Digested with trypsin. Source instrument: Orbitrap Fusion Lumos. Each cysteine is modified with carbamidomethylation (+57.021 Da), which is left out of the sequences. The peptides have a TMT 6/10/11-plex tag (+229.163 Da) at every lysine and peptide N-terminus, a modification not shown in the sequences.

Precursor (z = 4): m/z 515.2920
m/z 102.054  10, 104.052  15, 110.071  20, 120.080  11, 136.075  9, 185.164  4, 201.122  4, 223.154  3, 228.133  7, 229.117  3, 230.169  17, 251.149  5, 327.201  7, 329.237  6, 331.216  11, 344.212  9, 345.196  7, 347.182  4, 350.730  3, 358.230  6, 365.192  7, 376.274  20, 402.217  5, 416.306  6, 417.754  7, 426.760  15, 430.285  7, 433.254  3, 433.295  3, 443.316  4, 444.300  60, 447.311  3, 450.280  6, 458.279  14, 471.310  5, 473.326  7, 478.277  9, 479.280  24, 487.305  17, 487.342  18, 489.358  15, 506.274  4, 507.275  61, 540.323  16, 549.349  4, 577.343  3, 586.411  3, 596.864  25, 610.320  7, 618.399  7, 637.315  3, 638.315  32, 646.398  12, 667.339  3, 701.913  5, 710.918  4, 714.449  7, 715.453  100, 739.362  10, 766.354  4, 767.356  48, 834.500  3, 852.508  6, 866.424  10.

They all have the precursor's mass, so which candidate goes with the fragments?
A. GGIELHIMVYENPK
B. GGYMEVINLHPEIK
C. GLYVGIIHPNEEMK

B.

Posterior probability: 0.99
Annotation: 102.054 -> immonium E, 104.052 -> immonium M, 110.071 -> immonium H, 136.075 -> immonium Y, 201.122 -> internal EV-CO, 223.154 -> internal LH-CO, 228.133 -> internal IN, 229.117 -> internal EV, 230.169 -> cleaved tag, 251.149 -> internal LH, 327.201 -> internal VIN, 344.212 -> b2, 358.230 -> y4++, 365.192 -> internal NLH, 376.274 -> y1, 417.754 -> y5-H2O++, 426.760 -> y5++, 478.277 -> internal INLH, 479.280 -> a3, 489.358 -> y2, 507.275 -> b3, 540.323 -> y7++, 596.864 -> y8++, 610.320 -> a4, 618.399 -> y3, 638.315 -> b4, 646.398 -> y9++, 701.913 -> y10-H2O++, 710.918 -> y10++, 715.453 -> y4, 739.362 -> a5, 767.356 -> b5, 834.500 -> y5-H2O, 852.508 -> y5, 866.424 -> b6